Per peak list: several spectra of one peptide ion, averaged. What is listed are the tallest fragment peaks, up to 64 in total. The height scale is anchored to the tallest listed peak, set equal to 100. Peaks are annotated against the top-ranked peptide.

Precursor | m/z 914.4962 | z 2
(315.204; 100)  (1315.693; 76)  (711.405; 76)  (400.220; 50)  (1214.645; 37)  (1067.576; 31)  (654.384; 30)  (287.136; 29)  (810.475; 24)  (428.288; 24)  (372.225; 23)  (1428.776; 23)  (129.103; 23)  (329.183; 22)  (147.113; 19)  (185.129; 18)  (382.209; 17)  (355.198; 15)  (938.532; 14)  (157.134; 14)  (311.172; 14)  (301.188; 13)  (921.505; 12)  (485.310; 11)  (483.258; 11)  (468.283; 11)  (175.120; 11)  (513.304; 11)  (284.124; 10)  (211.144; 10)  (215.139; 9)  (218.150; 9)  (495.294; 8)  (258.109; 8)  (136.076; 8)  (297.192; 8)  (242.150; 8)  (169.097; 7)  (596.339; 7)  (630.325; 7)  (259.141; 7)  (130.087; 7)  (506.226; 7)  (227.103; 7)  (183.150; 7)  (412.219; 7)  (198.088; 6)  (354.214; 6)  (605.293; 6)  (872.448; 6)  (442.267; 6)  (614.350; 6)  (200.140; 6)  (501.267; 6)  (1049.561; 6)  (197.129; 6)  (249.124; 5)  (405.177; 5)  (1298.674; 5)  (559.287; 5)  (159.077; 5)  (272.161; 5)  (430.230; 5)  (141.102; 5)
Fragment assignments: y1+ at 147.11, y2+ at 218.15, y3+ at 315.20, y4+ at 428.29, y6+ at 654.38, y7+ at 711.41, y8+ at 810.48, y9+ at 938.53, y10+ at 1067.58, y11+ at 1214.65, y12+ at 1315.69, y13+ at 1428.78, b2+ at 185.13, b3+ at 272.16, b4+ at 329.18, b5+ at 400.22, b6+ at 513.30, b7+ at 614.35, y1-H2O+ at 129.10, y1-NH3+ at 130.09, y2-H2O+ at 200.14, y3-H2O+ at 297.19, y9-NH3+ at 921.51, y10-H2O+ at 1049.56, y12-NH3+ at 1298.67, b4-H2O+ at 311.17, b5-H2O+ at 382.21, b6-H2O+ at 495.29, b7-H2O+ at 596.34, b9-H2O+ at 872.45, a2+ at 157.13, a4+ at 301.19, a5+ at 372.23, a6+ at 485.31, internal PA-CO at 141.10, internal AS at 159.08, internal PA at 169.10, internal LP-CO at 183.15, internal IT-H2O at 197.13, internal LP at 211.14, internal IT at 215.14, internal PE at 227.10, internal GAI at 242.15, internal TF at 249.12, internal EQ at 258.11, internal GPE at 284.12, internal ASGA at 287.14, internal FEQ at 405.18, internal TFEQ at 506.23
Putative IDs:
1. LASGAITFEQVGPELPAK [0.99]
PTMs: none
Monoisotopic mass: 1826.9778 Da
Intensity explained: 88%

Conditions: The analysed material came from Escherichia coli. The fragments were produced by HCD.